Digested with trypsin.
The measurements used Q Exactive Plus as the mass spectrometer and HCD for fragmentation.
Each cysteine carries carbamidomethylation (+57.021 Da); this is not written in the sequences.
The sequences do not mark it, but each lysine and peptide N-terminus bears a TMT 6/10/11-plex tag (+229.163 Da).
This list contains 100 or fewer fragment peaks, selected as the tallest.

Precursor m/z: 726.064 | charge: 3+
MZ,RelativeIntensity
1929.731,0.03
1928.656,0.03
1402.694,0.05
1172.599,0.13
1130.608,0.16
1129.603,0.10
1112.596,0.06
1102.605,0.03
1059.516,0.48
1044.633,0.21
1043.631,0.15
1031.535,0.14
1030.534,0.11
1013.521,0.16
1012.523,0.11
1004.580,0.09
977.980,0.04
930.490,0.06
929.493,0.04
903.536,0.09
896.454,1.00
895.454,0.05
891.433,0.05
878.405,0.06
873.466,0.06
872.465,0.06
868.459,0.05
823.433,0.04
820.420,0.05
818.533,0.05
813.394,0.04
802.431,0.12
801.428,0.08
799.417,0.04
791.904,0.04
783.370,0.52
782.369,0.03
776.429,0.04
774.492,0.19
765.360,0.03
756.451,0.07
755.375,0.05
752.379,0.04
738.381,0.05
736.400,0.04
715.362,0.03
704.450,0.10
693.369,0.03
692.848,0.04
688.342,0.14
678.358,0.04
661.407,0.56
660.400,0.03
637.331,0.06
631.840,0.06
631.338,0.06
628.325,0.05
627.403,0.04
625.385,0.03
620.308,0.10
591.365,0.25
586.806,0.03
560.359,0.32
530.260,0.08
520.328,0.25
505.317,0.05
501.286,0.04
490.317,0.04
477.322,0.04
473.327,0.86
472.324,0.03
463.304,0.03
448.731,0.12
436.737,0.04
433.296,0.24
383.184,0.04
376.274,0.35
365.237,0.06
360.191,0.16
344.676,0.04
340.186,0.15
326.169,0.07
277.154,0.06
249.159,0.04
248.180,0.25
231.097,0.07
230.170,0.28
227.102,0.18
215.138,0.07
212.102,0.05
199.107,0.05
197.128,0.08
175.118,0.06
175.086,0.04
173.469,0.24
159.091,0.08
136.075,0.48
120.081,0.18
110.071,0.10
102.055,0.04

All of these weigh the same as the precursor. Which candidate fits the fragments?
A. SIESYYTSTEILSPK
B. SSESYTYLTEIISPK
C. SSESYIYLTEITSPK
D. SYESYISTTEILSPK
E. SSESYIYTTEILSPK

Answer: C

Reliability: 99%
Matched peaks: [(102.055, "Imm-E"), (136.075, "Imm-Y"), (197.128, "LT-H2O internal"), (215.138, "LT internal"), (230.170, "intact tag"), (231.097, "TE internal"), (249.159, "YI-CO internal"), (277.154, "YI internal"), (376.274, "y1"), (473.327, "y2"), (560.359, "y3"), (620.308, "b4"), (661.407, "y4"), (755.375, "a5"), (765.360, "b5-H2O"), (774.492, "y5"), (783.370, "b5"), (868.459, "a6"), (896.454, "b6"), (903.536, "y6"), (930.490, "y14(2+)"), (1004.580, "y7"), (1059.516, "b7"), (1172.599, "b8"), (1402.694, "b10")]
Likely also present: TNQDLAGTVPELLASGK, 3+, precursor 724.75. Ions: y2 433.296, y3 520.328, y4 591.365, b4 688.342, y5 704.450, b5 801.428, b6 872.465, b8 1030.534, y8 1043.631, b9 1129.603